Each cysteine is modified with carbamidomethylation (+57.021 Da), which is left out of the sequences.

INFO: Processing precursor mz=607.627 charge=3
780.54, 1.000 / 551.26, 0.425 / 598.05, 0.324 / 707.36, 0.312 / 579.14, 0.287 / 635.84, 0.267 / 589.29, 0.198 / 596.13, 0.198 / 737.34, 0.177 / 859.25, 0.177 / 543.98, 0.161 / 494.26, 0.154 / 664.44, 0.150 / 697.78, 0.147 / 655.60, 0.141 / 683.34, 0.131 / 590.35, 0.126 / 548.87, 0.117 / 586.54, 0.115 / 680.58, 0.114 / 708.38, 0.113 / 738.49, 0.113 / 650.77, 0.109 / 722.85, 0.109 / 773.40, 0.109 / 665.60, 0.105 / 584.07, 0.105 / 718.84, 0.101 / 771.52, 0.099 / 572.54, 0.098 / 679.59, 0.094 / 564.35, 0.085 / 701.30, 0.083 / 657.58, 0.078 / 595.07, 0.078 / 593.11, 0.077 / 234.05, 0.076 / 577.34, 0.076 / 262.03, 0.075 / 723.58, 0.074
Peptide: NFDDYMKSLGVGFATR (0.99)
Modifications: none
Formula: C81H121N21O25S
Calculated mass: 1819.8563 Da
Matched intensity: 50%
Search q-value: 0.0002
Protein: Fatty acid-binding protein, heart (Fabp3, P11404)
Species: Mus musculus
Observed mass: 1819.859 Da
Explained peaks: a2 234.05, b2 262.03, y4 494.26, b9-H2O 2+ 548.87, y5 551.26, b10-H2O 2+ 577.34, y11 2+ 584.07, b10 2+ 586.54, b11 2+ 635.84, b12 2+ 664.44, y7 707.36, y7 isotope 708.38, y13 2+ 722.85, y14-H2O 2+ 771.52, b14 2+ 773.40, y14 2+ 780.54

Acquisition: The sample was prepared from Mus musculus. Digestion enzyme: trypsin. These are CID spectra acquired on LTQ Orbitrap Elite. MS2 resolution: low (0.5 m/z tolerance).